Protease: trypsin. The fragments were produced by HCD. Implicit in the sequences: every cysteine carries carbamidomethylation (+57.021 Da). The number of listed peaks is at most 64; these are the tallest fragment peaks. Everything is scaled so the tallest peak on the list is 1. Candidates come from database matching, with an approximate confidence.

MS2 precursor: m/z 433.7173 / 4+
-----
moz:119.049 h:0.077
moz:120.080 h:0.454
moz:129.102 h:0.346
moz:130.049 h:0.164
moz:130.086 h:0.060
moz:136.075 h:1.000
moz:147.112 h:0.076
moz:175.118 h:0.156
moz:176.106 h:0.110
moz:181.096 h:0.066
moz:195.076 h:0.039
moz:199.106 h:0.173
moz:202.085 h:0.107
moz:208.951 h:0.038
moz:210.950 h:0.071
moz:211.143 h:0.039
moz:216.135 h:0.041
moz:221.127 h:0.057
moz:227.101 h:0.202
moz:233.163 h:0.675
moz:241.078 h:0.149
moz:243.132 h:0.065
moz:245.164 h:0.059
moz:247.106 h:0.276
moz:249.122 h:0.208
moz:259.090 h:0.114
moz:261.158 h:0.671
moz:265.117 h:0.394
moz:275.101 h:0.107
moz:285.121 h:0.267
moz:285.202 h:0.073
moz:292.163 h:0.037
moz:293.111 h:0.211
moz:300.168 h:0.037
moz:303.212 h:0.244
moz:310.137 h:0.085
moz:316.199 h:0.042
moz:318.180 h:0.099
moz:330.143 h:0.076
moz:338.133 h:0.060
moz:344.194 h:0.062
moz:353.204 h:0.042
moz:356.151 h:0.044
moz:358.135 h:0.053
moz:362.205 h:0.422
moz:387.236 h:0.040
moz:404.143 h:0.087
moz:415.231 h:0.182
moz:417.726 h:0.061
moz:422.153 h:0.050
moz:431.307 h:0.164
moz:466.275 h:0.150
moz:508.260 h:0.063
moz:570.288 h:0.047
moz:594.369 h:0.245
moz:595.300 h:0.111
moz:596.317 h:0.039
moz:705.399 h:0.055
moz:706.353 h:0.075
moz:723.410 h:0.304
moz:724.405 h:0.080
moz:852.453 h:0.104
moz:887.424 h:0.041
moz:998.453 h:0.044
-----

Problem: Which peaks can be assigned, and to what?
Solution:
120.080 → imm F
129.102 → y1-H2O
130.086 → y1-NH3
136.075 → imm Y
147.112 → y1
181.096 → internal TP-H2O
199.106 → internal TP
221.127 → internal FT-CO
227.101 → internal PE
233.163 → a2
241.078 → internal EE-H2O
249.122 → internal FT
259.090 → internal EE
261.158 → b2
265.117 → internal EY-CO
275.101 → internal EY-H2O
285.202 → y2-H2O
292.163 → internal YK
293.111 → internal EY
303.212 → y2
344.194 → b3-H2O
353.204 → y5-H2O²⁺
362.205 → b3
404.143 → internal EEY-H2O
417.726 → y6-H2O²⁺
422.153 → internal EEY
431.307 → y3
508.260 → y7²⁺
570.288 → b5-H2O
594.369 → y4
705.399 → y5-H2O
723.410 → y5
852.453 → y6

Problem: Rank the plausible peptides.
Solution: LFTPEEYEEYKRK 99%

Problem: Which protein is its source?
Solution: Protein FAM221A (FAM221A, A4D161), residues 32 to 44.

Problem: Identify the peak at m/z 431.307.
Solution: The ion y3 accounts for m/z 431.307: the last 3 residues (KRK), charge 1+.

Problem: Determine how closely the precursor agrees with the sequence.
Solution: The m/z calculates to 433.7202, so the error is -6.6 ppm.